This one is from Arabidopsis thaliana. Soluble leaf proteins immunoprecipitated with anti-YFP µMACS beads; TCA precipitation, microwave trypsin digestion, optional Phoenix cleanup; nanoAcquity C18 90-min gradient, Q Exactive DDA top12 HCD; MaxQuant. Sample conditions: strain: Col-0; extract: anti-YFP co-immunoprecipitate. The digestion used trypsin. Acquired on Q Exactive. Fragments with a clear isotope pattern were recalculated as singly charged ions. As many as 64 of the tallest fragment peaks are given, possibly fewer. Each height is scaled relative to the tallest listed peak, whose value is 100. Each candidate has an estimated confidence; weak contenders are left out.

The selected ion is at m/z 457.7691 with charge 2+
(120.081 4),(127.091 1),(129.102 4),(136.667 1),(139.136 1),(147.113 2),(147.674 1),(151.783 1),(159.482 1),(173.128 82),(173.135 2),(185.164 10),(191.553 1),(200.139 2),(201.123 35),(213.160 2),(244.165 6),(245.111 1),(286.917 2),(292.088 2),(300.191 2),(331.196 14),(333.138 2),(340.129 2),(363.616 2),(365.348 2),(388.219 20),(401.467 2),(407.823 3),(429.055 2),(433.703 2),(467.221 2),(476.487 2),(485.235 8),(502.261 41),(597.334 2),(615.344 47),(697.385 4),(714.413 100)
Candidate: SLVINGPSK
How sure: 99%
Mods: none; Precursor mass error: +0.4 ppm; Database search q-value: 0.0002
Interpreted peaks: y1 (147.11), y3 (331.20), y4 (388.22), y5 (502.26), y6 (615.34), y7 (714.41), b2 (201.12), b3 (300.19), y1-H2O (129.10), y5-NH3 (485.24), y6-H2O (597.33), y7-NH3 (697.39), a2 (173.13), internal-LV-CO (185.16), internal-LV (213.16)